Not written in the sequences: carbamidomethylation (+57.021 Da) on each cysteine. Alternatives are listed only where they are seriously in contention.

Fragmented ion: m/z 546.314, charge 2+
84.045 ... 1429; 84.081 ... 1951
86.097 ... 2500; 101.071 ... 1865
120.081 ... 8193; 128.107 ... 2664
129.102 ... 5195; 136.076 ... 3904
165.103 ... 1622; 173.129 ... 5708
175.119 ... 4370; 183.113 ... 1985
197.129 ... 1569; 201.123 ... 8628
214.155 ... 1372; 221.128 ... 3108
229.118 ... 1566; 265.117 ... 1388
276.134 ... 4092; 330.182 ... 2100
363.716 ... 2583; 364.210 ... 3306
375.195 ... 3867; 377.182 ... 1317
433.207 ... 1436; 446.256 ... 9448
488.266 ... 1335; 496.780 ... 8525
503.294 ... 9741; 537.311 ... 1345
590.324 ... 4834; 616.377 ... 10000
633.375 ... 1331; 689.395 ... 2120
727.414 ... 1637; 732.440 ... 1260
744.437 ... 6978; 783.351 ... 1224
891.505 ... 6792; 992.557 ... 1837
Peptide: VTFQLKAER [99%]
Modified residues: none; Elemental formula: C49H82N14O14; Monoisotopic mass: 1090.6135 Da; Bond coverage: 7 of 8; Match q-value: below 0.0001; Stretches of unproven order: A7-E8
What each peak is: 616.38 (y5); 503.29 (y4); 446.26 (y7++); 201.12 (b2); 496.78 (y8++); 120.08 (F immonium); 744.44 (y6); 891.51 (y7); 173.13 (a2); 175.12 (y1); 276.13 (int(FQ)); 375.20 (y3); 364.21 (y6-NH3++); 363.72 (y6-H2O++); 86.10 (L/I immonium); 330.18 (b3-H2O); 183.11 (b2-H2O); 84.08 (K-NH3 immonium); 101.07 (Q immonium); 992.56 (y8); 727.41 (y6-NH3); 84.05 (E-H2O immonium); 537.31 (precursor-H2O++); 488.27 (y8-NH3++); 377.18 (int(TFQ))

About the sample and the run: Species of origin: Mus musculus. Peptides were generated by digestion with trypsin. The instrument in this experiment was Q Exactive HF; ions were fragmented by HCD.